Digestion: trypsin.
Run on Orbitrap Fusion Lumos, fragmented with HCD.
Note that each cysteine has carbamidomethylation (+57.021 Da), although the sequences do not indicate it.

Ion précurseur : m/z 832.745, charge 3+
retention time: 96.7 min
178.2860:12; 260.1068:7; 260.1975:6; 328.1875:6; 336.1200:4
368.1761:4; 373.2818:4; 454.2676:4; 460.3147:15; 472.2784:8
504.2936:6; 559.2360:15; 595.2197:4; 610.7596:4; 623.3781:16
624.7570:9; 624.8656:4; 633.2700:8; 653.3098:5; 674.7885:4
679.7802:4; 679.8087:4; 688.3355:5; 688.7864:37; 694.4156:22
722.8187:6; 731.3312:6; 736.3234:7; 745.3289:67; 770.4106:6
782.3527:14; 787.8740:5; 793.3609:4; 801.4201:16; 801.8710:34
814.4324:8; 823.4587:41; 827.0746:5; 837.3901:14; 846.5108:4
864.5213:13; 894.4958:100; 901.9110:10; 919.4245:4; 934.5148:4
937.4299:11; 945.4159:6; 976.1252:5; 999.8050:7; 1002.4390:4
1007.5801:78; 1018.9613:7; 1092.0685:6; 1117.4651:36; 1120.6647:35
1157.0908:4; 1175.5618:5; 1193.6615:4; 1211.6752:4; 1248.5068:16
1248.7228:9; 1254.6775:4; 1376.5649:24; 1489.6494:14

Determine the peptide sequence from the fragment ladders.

Precursor at m/z 832.745 and 3+, hence neutral mass 2495.213 Da.

y series, C-terminal residue first, counted from water plus a proton (19.018):
y2 260.1975: +241.1797 = a gap that could be K + L/I
y3 373.2818: +113.0843 = L/I
y4 460.3147: +87.0329 = S
y5 623.3781: +163.0634 = Y
y6 694.4156: +71.0375 = A
y7 823.4587: +129.0431 = E
y8 894.4958: +71.0371 = A
y9 1007.5801: +113.0843 = L/I
y10 1120.6647: +113.0846 = L/I
y11 1248.7228: +128.0581 = Q
From the final y ion to the full peptide (MH+): 1247.50 = unidentified residues

The b ions, taken from the N-terminus, build up from a proton (1.007):
b ion 368.1761: +367.1688 = unidentified residues
b ion 653.3098: +285.1337 = a gap that could be E + R, or V + W
b ion 782.3527: +129.0429 = E
b ion 945.4159: +163.0632 = Y
b ion 1002.4390: +57.0231 = G
b ion 1117.4651: +115.0261 = D
b ion 1248.5068: +131.0417 = M
b ion 1376.5649: +128.0581 = Q
b ion 1489.6494: +113.0845 = L/I

These steps get as far as [367.1688][285.1337]EYGDMQLLAEAYSL[241.1797], leaving the gaps open. Read L as L or I.

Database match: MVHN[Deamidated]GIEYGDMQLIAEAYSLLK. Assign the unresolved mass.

- MVH: calculated 367.168, observed 367.1688
- N[Deamidated]GI: calculated 285.132, observed 285.1337
- LK: calculated 241.179, observed 241.1797
Peptide mass: 2495.208 Da (calculated).

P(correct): 0.95
Assigned peaks:
| m/z | ion |
|---|---|
| 260.1975 | y2 |
| 373.2818 | y3 |
| 460.3147 | y4 |
| 623.3781 | y5 |
| 694.4156 | y6 |
| 823.4587 | y7 |
| 894.4958 | y8 |
| 1007.5801 | y9 |
| 504.2936 | y9++ |
| 1120.6647 | y10 |
| 1248.7228 | y11 |
| 624.8656 | y11++ |
| 368.1761 | b3 |
| 653.3098 | b6 |
| 782.3527 | b7 |
| 945.4159 | b8 |
| 1002.4390 | b9 |
| 1117.4651 | b10 |
| 559.2360 | b10++ |
| 1248.5068 | b11 |
| 624.7570 | b11++ |
| 1376.5649 | b12 |
| 688.7864 | b12++ |
| 1489.6494 | b13 |
| 745.3289 | b13++ |
| 801.8710 | b14++ |
| 837.3901 | b15++ |
| 901.9110 | b16++ |
| 937.4299 | b17++ |
| 1018.9613 | b18++ |
| 1175.5618 | b21++ |
| 679.7802 | b12-H2O++ |
| 736.3234 | b13-H2O++ |
| 793.3609 | b14-NH3++ |
| 827.0746 | p-NH3+++ |
| 260.1068 | MQ internal |
| 336.1200 | YGD internal |